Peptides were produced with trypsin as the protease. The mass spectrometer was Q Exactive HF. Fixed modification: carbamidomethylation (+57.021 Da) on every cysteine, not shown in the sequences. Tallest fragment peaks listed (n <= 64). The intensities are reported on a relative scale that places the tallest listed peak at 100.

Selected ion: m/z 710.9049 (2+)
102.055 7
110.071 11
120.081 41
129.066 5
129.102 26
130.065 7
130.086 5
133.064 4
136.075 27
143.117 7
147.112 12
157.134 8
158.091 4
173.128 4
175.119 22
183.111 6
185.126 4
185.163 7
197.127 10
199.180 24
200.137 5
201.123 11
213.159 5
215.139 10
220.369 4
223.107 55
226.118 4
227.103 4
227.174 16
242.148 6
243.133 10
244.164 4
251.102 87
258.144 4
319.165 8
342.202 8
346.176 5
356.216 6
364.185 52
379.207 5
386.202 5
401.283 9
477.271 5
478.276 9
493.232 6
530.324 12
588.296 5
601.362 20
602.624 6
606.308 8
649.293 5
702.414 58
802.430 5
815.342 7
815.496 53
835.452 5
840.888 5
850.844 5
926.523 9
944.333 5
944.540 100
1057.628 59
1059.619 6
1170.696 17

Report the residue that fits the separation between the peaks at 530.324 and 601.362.
Observed difference: 71.038. Matching residue: alanine (A). Residue mass: 71.037.

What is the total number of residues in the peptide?
Residues: 12.

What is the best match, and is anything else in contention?
- SYLIEITAEILR | 0.99

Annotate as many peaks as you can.
  175.12 y1
  401.28 y3
  530.32 y4
  601.36 y5
  702.41 y6
  815.50 y7
  944.54 y8
  1057.63 y9
  1170.70 y10
  251.10 b2
  364.19 b3
  477.27 b4
  606.31 b5
  158.09 y1-NH3
  926.52 y8-H2O
  346.18 b3-H2O
  588.30 b5-H2O
  802.43 b7-H2O
  223.11 a2
  197.13 internal IT-H2O
  199.18 internal LI-CO
  215.14 internal IT
  227.17 internal LI
  243.13 internal IE
  356.22 internal LIE
  102.06 immonium E
  136.08 immonium Y

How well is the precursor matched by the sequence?
The error is -1.5 ppm, given a calculated m/z of 710.9059.

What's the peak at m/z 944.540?
The peak at m/z 944.540 belongs to y8, i.e. the last 8 residues (EITAEILR), charge 1+.

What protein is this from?
6-phosphogluconate dehydrogenase, decarboxylating (BATR1942_18025, A0ABN3ZG45), residues 227 to 238.

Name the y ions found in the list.
y1, y3, y4, y5, y6, y7, y8, y9 and y10.